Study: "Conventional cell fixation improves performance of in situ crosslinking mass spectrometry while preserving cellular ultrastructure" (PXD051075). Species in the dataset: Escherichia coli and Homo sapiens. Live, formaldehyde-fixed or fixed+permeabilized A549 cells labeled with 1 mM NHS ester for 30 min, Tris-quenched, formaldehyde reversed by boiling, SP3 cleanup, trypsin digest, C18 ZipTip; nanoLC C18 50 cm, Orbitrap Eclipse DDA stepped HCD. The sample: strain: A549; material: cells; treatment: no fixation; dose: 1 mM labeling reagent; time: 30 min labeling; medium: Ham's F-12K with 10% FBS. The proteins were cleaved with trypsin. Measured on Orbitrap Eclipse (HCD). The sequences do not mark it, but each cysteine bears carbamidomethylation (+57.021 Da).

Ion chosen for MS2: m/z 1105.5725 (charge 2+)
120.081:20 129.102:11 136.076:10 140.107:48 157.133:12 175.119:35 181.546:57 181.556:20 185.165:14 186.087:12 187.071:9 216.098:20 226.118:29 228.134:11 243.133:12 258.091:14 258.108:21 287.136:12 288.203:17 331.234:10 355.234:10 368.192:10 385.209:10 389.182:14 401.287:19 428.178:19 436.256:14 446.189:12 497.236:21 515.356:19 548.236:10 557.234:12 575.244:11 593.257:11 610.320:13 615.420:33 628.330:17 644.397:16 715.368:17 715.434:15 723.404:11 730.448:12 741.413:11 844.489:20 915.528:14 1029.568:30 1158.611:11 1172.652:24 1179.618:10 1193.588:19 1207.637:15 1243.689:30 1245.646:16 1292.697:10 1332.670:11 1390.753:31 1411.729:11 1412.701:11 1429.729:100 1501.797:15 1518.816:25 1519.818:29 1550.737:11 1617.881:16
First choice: STGEAFVQFASQEIAEK(prop)ALK (0.90)
Molecular formula: C99H156N24O33 | Precursor error: +1.7 ppm | Backbone bonds with an ion: 10 of 19 | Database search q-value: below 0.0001 | Precursor neutral mass: 2209.130 Da | Order not fixed by the main ion series: S1-A5, S11-I14, A18-K20
Fragment assignments:
120.081 20 imm(F)
129.102 11 y1-H2O
136.076 10 unassigned
140.107 48 unassigned
157.133 12 unassigned
175.119 35 unassigned
181.546 57 unassigned
181.556 20 unassigned
185.165 14 unassigned
186.087 12 unassigned
187.071 9 unassigned
216.098 20 unassigned
226.118 29 unassigned
228.134 11 unassigned
243.133 12 unassigned
258.091 14 unassigned
258.108 21 int GEA
287.136 12 int ASQ
288.203 17 unassigned
331.234 10 y3
355.234 10 unassigned
368.192 10 unassigned
385.209 10 int AEK(prop)
389.182 14 unassigned
401.287 19 unassigned
428.178 19 b5-H2O
436.256 14 unassigned
446.189 12 b5
497.236 21 unassigned
515.356 19 y4
548.236 10 unassigned
557.234 12 unassigned
575.244 11 b6-H2O
593.257 11 b6
610.320 13 unassigned
615.420 33 unassigned
628.330 17 unassigned
644.397 16 y5
715.368 17 unassigned
715.434 15 y6
723.404 11 unassigned
730.448 12 unassigned
741.413 11 unassigned
844.489 20 unassigned
915.528 14 unassigned
1029.568 30 unassigned
1158.611 11 unassigned
1172.652 24 y10
1179.618 10 unassigned
1193.588 19 unassigned
1207.637 15 unassigned
1243.689 30 y11
1245.646 16 unassigned
1292.697 10 unassigned
1332.670 11 unassigned
1390.753 31 y12
1411.729 11 unassigned
1412.701 11 unassigned
1429.729 100 unassigned
1501.797 15 y13-NH3
1518.816 25 y13
1519.818 29 y13 isotope
1550.737 11 unassigned
1617.881 16 y14